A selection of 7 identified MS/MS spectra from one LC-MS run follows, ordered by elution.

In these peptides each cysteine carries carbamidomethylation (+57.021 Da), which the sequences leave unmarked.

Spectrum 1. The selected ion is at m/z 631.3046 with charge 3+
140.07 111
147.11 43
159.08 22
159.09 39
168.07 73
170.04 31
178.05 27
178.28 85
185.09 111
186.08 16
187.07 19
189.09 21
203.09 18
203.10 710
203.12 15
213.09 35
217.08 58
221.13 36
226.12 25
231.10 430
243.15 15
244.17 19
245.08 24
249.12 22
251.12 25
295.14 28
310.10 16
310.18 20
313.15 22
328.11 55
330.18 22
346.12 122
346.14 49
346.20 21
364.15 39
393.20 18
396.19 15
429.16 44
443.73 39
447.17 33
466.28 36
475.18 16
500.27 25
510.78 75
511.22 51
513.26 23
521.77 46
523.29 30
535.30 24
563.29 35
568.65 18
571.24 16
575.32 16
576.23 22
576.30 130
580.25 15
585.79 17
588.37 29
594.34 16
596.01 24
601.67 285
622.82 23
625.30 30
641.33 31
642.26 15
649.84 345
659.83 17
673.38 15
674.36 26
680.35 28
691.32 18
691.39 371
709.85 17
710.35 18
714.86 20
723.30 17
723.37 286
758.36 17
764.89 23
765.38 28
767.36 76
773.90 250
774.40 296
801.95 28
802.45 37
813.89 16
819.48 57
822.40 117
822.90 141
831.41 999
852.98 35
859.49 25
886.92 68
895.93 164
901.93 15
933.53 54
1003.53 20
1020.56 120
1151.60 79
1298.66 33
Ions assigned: 147.11 y1+; 310.18 y2+; 466.28 y3+; 594.34 y4+; 691.39 y5+; 346.20 y5++; 819.48 y6+; 933.53 y7+; 1020.56 y8+; 510.78 y8++; 1151.60 y9+; 576.30 y9++; 1298.66 y10+; 649.84 y10++; 723.37 y11++; 773.90 y12++; 831.41 y13++; 895.93 y14++; 231.10 b2+; 346.12 b3+; 447.17 b4+; 674.36 y5-NH3+; 802.45 y6-NH3+; 1003.53 y8-NH3+; 641.33 y10-NH3++; 714.86 y11-NH3++; 764.89 y12-H2O++; 765.38 y12-NH3++; 822.40 y13-H2O++; 822.90 y13-NH3++; 886.92 y14-H2O++; 213.09 b2-H2O+; 328.11 b3-H2O+; 429.16 b4-H2O+; 576.23 b5-H2O+; 723.30 b6-H2O+; 203.10 a2+; 625.30 parent-H2O+++; 189.09 int. DT-CO; 217.08 int. DT; 221.13 int. TF-CO; 226.12 int. PQ; 243.15 int. NK; 245.08 int. ED; 249.12 int. TF; 295.14 int. FF; 330.18 int. SNK; 346.14 int. DTF-H2O; 364.15 int. DTF; 396.19 int. TFF; 511.22 int. DTFF; 774.40 y12++ isotope
Best candidate: TEDTFFMSNKPQRYK (prob. 0.99)
Chemical formula: C84H126N22O26S
Precursor error: -0.8 ppm
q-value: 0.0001
Protein's organism: Homo sapiens

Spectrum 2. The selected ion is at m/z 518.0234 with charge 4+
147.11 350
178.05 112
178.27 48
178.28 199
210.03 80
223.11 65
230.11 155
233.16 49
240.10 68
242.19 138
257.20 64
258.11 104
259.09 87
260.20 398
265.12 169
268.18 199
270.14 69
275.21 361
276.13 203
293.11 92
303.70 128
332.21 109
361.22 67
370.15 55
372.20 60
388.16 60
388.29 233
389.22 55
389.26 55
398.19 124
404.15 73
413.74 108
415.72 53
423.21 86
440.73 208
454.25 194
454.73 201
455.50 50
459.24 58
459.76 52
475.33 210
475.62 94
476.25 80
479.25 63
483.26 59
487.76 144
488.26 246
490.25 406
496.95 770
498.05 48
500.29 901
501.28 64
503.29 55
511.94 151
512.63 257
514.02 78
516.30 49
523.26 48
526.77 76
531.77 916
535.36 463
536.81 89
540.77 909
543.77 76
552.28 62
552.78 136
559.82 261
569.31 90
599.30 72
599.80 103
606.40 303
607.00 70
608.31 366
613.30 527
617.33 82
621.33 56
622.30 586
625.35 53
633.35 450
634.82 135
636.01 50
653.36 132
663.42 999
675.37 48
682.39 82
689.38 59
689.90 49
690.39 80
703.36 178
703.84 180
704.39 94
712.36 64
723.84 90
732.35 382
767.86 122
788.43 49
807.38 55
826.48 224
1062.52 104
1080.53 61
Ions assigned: 147.11 y1+; 275.21 y2+; 388.29 y3+; 535.36 y4+; 268.18 y4++; 606.40 y5+; 303.70 y5++; 663.42 y6+; 332.21 y6++; 826.48 y7+; 413.74 y7++; 607.00 y15+++; 455.50 y15++++; 636.01 y16+++; 388.16 b3+; 398.19 b6++; 454.73 b7++; 490.25 b8++; 1080.53 b9+; 540.77 b9++; 622.30 b10++; 732.35 b12++; 767.86 b13++; 257.20 y2-H2O+; 370.15 b3-H2O+; 1062.52 b9-H2O+; 531.77 b9-H2O++; 613.30 b10-H2O++; 723.84 b12-NH3++; 223.11 a2+; 242.19 int. IK; 265.12 int. TY; 276.13 int. GAF; 389.22 int. GAFI
Best candidate: YSHHRNIATYYGAFIKK (prob. 0.99)
Chemical formula: C97H141N27O24
Precursor error: +0.1 ppm
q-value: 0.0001

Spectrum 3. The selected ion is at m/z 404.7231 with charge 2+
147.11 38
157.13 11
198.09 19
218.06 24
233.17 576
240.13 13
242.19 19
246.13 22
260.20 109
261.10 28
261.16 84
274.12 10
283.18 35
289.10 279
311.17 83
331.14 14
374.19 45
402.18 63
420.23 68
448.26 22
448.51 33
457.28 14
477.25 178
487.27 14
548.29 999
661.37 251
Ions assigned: 147.11 y1+; 260.20 y2+; 420.23 y3+; 477.25 y4+; 548.29 y5+; 661.37 y6+; 261.16 b2+; 242.19 y2-H2O+; 233.17 a2+; 218.06 int. GC; 246.13 int. CL-CO; 274.12 int. CL; 289.10 int. AGC; 331.14 int. GCL; 402.18 int. LAGC
Best candidate: FLAGCLK (prob. 0.99)
Chemical formula: C37H61N9O9S
Precursor error: +0.4 ppm
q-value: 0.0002

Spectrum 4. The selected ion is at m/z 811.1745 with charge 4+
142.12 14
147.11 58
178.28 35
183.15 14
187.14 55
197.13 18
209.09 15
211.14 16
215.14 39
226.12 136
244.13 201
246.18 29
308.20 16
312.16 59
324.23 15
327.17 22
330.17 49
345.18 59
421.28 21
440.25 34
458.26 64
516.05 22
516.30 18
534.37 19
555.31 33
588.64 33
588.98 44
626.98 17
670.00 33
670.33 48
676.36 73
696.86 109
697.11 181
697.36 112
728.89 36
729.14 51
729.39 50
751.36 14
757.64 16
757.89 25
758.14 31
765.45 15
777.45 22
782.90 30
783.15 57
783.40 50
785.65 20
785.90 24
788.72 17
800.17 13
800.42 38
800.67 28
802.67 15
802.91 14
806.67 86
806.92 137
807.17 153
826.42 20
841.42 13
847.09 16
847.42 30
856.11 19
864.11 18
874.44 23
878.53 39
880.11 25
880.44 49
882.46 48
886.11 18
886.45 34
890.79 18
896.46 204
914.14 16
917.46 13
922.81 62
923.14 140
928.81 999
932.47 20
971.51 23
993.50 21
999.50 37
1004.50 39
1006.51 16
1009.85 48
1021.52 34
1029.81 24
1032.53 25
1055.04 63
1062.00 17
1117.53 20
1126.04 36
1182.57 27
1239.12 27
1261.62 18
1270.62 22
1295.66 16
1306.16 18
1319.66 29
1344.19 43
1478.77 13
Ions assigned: 147.11 y1+; 246.18 y2+; 676.36 y6+; 882.46 y15++; 588.64 y15+++; 626.98 y16+++; 1004.50 y17++; 670.00 y17+++; 1062.00 y18++; 1126.04 y19++; 1182.57 y20++; 788.72 y20+++; 1239.12 y21++; 826.42 y21+++; 1295.66 y22++; 864.11 y22+++; 1344.19 y23++; 896.46 y23+++; 928.81 y24+++; 971.51 y25+++; 728.89 y25++++; 1009.85 y26+++; 757.64 y26++++; 782.90 y27++++; 215.14 b2+; 330.17 b3+; 458.26 b4+; 555.31 b5+; 765.45 b7+; 878.53 b8+; 1478.77 b13+; 783.40 b14++; 856.11 b22+++; 999.50 b26+++; 1032.53 b27+++; 1117.53 y19-NH3++; 197.13 b2-H2O+; 312.16 b3-H2O+; 440.25 b4-H2O+; 187.14 a2+; 806.67 parent-H2O++++; 806.92 parent-NH3++++; 183.15 int. PL-CO; 211.14 int. PL; 244.13 int. DK; 308.20 int. PPL; 324.23 int. PLL; 327.17 int. TDK-H2O; 345.18 int. TDK; 421.28 int. PPLL; 534.37 int. PPLLI; 588.98 y15+++ isotope; 670.33 y17+++ isotope; 729.14 y25++++ isotope; 729.39 y25++++ 2nd isotope; 757.89 y26++++ isotope; 758.14 y26++++ 2nd isotope; 783.15 y27++++ isotope; 807.17 parent-NH3++++ isotope
Best candidate: LTDKPPLLIQDEDSTRIERVMDNNTTVK (prob. 0.99)
Chemical formula: C137H233N39O49S
Precursor error: +0.9 ppm
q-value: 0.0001
Protein's organism: Homo sapiens

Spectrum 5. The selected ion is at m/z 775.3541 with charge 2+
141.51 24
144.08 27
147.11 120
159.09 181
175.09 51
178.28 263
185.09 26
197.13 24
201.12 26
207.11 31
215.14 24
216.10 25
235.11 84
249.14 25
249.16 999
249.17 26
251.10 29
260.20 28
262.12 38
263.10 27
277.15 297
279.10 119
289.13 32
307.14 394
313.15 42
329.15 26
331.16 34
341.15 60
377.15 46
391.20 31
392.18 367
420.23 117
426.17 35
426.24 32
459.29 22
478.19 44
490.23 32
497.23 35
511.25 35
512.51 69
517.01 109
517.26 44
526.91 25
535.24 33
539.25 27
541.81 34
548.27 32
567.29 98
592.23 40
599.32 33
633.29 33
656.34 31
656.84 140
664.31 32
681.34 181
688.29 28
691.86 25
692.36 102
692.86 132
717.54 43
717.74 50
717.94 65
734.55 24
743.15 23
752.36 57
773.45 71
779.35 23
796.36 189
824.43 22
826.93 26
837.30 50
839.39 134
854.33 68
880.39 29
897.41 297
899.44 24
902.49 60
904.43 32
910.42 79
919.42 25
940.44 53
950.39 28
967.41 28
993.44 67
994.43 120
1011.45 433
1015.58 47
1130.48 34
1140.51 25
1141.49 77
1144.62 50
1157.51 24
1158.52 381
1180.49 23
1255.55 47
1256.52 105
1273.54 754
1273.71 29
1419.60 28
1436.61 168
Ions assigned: 147.11 y1+; 307.14 y2+; 420.23 y3+; 567.29 y4+; 681.34 y5+; 796.36 y6+; 897.41 y7+; 1011.45 y8+; 1158.52 y9+; 1273.54 y10+; 1436.61 y11+; 277.15 b2+; 392.18 b3+; 539.25 b4+; 1130.48 b9+; 289.13 y2-H2O+; 664.31 y5-NH3+; 880.39 y7-NH3+; 993.44 y8-H2O+; 994.43 y8-NH3+; 497.23 y8-H2O++; 1140.51 y9-H2O+; 1141.49 y9-NH3+; 1255.55 y10-H2O+; 1256.52 y10-NH3+; 1419.60 y11-NH3+; 249.16 a2+; 511.25 a4+; 216.10 int. NT; 235.11 int. DF-CO; 251.10 int. YD-CO; 262.12 int. FN; 263.10 int. DF; 279.10 int. YD; 377.15 int. DFN; 426.17 int. YDF; 478.19 int. DFNT; 490.23 int. DNFI
Best candidate: IYDFNTDNFICK (prob. 0.99)
Chemical formula: C70H100N16O22S
Precursor error: +1.1 ppm
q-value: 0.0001
Apparently also in the isolation window: YIEELESQVAQLK, charge 2, m/z 775.41; its peaks: 260.20 y2+; 459.29 y4+; 535.24 b4+; 773.45 y7+; 902.49 y8+; 1015.58 y9+; 1144.62 y10+

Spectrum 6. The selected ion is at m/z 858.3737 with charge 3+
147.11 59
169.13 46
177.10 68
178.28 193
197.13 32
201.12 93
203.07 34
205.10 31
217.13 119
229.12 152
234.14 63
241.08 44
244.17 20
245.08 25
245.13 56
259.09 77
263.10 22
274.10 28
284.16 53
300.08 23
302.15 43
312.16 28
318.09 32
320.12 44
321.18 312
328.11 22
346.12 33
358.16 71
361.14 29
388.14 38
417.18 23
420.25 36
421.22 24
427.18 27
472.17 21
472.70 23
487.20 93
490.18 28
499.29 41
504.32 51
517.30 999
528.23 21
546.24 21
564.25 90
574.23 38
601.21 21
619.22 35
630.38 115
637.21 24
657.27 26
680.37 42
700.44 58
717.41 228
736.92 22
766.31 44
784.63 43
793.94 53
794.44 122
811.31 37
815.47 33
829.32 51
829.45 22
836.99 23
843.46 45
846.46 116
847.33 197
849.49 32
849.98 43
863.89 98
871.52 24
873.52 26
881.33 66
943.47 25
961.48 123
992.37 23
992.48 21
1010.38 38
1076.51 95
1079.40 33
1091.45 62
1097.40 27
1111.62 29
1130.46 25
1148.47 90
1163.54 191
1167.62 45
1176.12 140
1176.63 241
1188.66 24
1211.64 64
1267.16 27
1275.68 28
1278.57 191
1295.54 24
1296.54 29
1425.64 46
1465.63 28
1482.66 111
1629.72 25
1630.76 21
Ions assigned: 147.11 y1+; 234.14 y2+; 321.18 y3+; 420.25 y4+; 517.30 y5+; 630.38 y6+; 717.41 y7+; 846.46 y8+; 961.48 y9+; 1076.51 y10+; 1163.54 y11+; 1278.57 y12+; 1425.64 y13+; 1482.66 y14+; 1629.72 y15+; 863.89 y16++; 229.12 b2+; 358.16 b3+; 487.20 b4+; 574.23 b5+; 847.33 b8+; 1091.45 b10+; 1148.47 b11+; 1295.54 b12+; 499.29 y5-H2O+; 943.47 y9-H2O+; 1465.63 y14-NH3+; 657.27 b6-H2O+; 829.32 b8-H2O+; 1130.46 b11-H2O+; 201.12 a2+; 546.24 a5+; 169.13 int. PV-CO; 177.10 int. FG-CO; 197.13 int. PV; 203.07 int. DS; 205.10 int. FG; 217.13 int. PF-CO; 241.08 int. EE-H2O; 245.08 int. DE; 245.13 int. PF; 259.09 int. EE; 263.10 int. FD; 274.10 int. TGD; 284.16 int. PVS; 300.08 int. DSD-H2O; 302.15 int. PFG; 318.09 int. DSD; 320.12 int. GFD; 328.11 int. EES-H2O; 346.12 int. EES; 361.14 int. STGD; 388.14 int. EEE; 417.18 int. GDPF; 564.25 int. PFGFD; 1296.54 b12+ isotope
Best candidate: VEEESTGDPFGFDSDDESLPVSSK (prob. 0.99)
Chemical formula: C109H161N25O47
Precursor error: +0.6 ppm
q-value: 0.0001
Protein's organism: Homo sapiens

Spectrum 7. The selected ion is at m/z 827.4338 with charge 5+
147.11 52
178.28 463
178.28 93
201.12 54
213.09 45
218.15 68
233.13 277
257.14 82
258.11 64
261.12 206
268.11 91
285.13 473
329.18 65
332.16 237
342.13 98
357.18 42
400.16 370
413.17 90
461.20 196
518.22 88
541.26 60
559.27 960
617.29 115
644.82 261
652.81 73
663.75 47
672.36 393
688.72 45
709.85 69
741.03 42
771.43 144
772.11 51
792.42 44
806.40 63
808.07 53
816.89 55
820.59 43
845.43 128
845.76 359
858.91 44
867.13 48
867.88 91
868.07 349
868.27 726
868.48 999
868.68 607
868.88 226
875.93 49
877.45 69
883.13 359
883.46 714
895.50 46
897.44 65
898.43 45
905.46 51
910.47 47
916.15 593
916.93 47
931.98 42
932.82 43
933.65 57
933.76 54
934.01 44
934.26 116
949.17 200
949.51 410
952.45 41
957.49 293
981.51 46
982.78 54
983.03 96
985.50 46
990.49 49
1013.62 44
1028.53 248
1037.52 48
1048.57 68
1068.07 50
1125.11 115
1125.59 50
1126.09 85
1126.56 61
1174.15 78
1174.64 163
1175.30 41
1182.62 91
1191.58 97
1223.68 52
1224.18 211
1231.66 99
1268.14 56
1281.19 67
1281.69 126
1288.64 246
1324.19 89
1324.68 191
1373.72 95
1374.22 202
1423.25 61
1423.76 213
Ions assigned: 147.11 y1+; 218.15 y2+; 559.27 y5+; 672.36 y6+; 771.43 y7+; 957.49 y9+; 1028.53 y10+; 1191.58 y11+; 1288.64 y12+; 644.82 y12++; 1174.64 y33+++; 285.13 b2+; 400.16 b3+; 652.81 b12++; 816.89 b15++; 990.49 b18++; 845.43 b23+++; 1324.19 b24++; 883.13 b24+++; 1373.72 b25++; 916.15 b25+++; 1423.25 b26++; 949.17 b26+++; 981.51 b27+++; 201.12 y2-NH3+; 329.18 y3-H2O+; 541.26 y5-H2O+; 257.14 a2+; 258.11 int. AEG; 332.16 int. PYA; 342.13 int. PDE; 357.18 int. AEGV; 413.17 int. PDEA; 461.20 int. PYAE; 518.22 int. PYAEG; 617.29 int. PYAEGV; 845.76 b23+++ isotope; 883.46 b24+++ isotope; 949.51 b26+++ isotope; 1324.68 b24++ isotope; 1374.22 b25++ isotope
Best candidate: FHDPDSAVVAQHLTNTVFVDRALIVVPYAEGVIPDEAK (prob. 0.99)
Chemical formula: C188H290N48O57
Precursor error: +1.4 ppm
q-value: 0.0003
Protein's organism: Homo sapiens

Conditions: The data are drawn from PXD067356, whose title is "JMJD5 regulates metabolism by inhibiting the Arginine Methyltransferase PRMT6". The study covers Homo sapiens and Mus musculus. Sample details: genotype: JMJD5 wild type. Digestion of the proteins employed trypsin. The spectra come from Orbitrap Fusion Lumos, and fragmentation was by HCD.